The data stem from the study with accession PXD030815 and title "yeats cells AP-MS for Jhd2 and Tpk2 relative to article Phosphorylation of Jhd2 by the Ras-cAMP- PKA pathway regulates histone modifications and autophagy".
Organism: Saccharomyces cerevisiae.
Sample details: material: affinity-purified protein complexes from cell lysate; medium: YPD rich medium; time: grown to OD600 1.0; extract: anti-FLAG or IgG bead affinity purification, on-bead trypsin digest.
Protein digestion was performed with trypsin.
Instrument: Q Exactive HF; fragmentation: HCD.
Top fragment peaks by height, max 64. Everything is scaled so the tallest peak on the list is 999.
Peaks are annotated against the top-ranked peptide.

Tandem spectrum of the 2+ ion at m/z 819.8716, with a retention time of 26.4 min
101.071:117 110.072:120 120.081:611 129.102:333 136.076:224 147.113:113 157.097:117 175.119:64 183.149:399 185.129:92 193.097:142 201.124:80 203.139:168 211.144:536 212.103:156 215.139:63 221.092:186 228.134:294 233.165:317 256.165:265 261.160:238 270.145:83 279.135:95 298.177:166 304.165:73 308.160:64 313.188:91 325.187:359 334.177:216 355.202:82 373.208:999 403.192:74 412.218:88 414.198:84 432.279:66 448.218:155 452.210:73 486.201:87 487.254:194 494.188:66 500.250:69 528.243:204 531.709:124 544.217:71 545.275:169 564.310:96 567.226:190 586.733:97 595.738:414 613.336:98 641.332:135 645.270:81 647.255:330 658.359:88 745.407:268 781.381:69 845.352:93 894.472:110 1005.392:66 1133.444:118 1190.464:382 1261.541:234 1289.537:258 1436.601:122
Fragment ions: y2 +LA = 203.139 | b5 = 647.255 | b7 +PT = 845.352 | b8 +C(cam) = 1005.392 | b9++ +G = 531.709 | b10 +A = 1133.444 | b10++ = 567.226 | b11 +G = 1190.464 | b11++ = 595.738 | b12 +V = 1289.537 | b12++ = 645.270 | b13 +F = 1436.601 | y2-H2O = 185.129 | b8-H2O++ = 494.188 | b11-H2O++ = 586.733 | a12 = 1261.541 | internal AGV = 228.134 | internal GVF = 304.165 | internal PTC(cam)GAG = 544.217 | Imm-F = 120.081
Interpretation: REC(cam)SNPTC(cam)GAGVFLA (0.99)
Modified residues: carbamidomethylation on C3 and carbamidomethylation on C8
Calculated monoisotopic mass: 1637.7290 Da
Precursor error: -0.2 ppm
Backbone bonds with an ion: 8 of 14
Source protein: Ubiquitin-ribosomal protein eS31 fusion protein (RPS31, P05759)
Location: 119-133
Protein's organism: Saccharomyces cerevisiae
Observed mass: 1637.729 Da
Peptide ends: one end was not made by the enzyme